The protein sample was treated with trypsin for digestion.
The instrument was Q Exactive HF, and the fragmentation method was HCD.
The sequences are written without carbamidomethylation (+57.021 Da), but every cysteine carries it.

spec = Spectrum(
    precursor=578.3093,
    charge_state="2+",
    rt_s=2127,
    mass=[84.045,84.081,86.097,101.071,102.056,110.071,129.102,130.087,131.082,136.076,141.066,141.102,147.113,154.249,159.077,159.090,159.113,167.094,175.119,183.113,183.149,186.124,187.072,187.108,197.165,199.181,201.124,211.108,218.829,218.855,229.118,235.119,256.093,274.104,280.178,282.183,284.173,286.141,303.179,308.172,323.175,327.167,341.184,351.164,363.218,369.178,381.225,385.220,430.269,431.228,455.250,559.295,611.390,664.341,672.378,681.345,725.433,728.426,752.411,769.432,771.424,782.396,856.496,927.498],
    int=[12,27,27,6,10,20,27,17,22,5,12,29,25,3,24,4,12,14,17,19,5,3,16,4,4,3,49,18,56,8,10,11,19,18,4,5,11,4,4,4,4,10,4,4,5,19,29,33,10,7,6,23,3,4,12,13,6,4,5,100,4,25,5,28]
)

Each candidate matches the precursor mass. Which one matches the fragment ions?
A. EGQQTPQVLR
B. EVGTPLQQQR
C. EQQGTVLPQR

B, that is, EVGTPLQQQR.

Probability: 0.99
Interpreted peaks:
y6 769.432
a2 201.124
y6(2+) 385.220
y8 927.498
immonium L/I 86.097
y4 559.295
b4-18 369.178
b2-18 211.108
y1 175.119
immonium E-18 84.045
y5 672.378
b2 229.118
a1 102.056
immonium Q 101.071
y8-18(2+) 455.250
y6-17 752.411
y2 303.179
b3 286.141